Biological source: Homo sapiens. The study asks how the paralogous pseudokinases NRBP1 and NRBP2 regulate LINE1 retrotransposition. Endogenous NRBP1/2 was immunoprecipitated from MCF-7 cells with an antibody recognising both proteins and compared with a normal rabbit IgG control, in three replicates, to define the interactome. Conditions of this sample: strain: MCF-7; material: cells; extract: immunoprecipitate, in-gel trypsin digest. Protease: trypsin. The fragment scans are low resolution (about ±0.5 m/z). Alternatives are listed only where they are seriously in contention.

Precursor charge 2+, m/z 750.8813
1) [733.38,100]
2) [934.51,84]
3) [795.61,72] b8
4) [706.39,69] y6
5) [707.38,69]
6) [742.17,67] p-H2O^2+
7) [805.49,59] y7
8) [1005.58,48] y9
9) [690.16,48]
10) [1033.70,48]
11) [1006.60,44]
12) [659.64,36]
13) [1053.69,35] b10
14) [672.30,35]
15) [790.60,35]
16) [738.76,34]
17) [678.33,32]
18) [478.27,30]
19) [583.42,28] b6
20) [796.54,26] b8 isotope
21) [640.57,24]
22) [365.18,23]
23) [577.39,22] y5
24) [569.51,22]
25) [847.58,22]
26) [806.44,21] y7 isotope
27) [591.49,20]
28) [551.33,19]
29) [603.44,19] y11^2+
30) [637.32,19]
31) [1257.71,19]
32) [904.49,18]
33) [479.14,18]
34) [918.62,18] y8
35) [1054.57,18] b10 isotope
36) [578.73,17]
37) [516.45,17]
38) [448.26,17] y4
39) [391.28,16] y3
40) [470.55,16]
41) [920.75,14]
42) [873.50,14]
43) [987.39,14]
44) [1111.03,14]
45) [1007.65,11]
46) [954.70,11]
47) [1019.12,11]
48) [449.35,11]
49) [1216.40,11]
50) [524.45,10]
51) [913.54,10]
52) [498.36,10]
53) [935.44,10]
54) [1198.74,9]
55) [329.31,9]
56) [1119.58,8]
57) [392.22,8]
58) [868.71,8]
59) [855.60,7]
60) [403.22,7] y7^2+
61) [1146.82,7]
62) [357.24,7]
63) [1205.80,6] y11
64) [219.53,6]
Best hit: [-17.0265]-QAISLSLVEEGSER
Confidence: near certain
Close rivals: n/a
Mods: cyclisation to pyroglutamate on the N-terminus; Elemental formula: C63H105N17O25; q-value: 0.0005; From protein: Tight junction-associated protein 1 (TJAP1, Q5JTD0); Protein positions: 356-369